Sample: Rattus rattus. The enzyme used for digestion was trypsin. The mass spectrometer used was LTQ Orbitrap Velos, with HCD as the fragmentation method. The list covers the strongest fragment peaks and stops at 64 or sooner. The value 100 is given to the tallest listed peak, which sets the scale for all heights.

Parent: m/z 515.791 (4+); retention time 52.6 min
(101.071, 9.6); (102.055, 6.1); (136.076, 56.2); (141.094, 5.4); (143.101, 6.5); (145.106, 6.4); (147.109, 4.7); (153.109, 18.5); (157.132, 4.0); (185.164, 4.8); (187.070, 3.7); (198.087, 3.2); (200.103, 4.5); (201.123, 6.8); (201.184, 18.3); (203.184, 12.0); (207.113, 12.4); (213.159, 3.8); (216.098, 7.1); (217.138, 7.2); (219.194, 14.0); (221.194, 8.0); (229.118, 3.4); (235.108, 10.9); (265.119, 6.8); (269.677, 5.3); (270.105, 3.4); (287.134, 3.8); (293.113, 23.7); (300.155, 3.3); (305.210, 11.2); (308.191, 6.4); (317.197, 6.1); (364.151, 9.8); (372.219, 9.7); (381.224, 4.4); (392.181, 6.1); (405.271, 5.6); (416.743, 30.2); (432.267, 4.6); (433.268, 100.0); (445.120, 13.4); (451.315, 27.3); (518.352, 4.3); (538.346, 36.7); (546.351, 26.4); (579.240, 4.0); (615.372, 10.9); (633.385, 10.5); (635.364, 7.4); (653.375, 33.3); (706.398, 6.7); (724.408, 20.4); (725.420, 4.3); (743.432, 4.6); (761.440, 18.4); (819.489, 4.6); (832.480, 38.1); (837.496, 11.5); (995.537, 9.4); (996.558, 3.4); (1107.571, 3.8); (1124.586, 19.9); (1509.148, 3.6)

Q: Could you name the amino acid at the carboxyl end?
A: The residue is lysine (K).

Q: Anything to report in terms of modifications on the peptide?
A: Yes, modified as follows: an iTRAQ 8-plex tag on the N-terminus and an iTRAQ 8-plex tag on K13.

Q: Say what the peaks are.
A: y1 451.315, y2 538.346, y2^2 269.677, y3 653.375, y4 724.408, y5 837.496, b1 433.268, b2 546.351, b3 633.385, b4 761.440, b5 832.480, b6 995.537, b7 1124.586, y3-H2O 635.364, y4-H2O 706.398, y5-H2O 819.489, b3-H2O 615.372, b4-H2O 743.432, a1 405.271, a2 518.352, int. VL-CO 185.164, int. AD 187.070, int. SQ-H2O 198.087, int. QA 200.103, int. IS 201.123, int. AY-CO 207.113, int. VL 213.159, int. SQ 216.098, int. EV 229.118, int. AY 235.108, int. YE-CO 265.119, int. SQA 287.134, int. YE 293.113, int. LAD 300.155, int. AYE 364.151, int. YEV 392.181, Imm-Q 101.071, Imm-E 102.055, Imm-Y 136.076, tag ion 305.210, y4 M+1 725.420

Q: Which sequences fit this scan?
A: (+304.21)-QISQAYEVLADSK(+304.21)
P(correct): 0.99

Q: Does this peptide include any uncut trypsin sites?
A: No missed sites.

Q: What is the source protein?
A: DnaJ homolog subfamily A member 1 (Dnaja1, P63036, Rattus norvegicus), residues 47 to 59.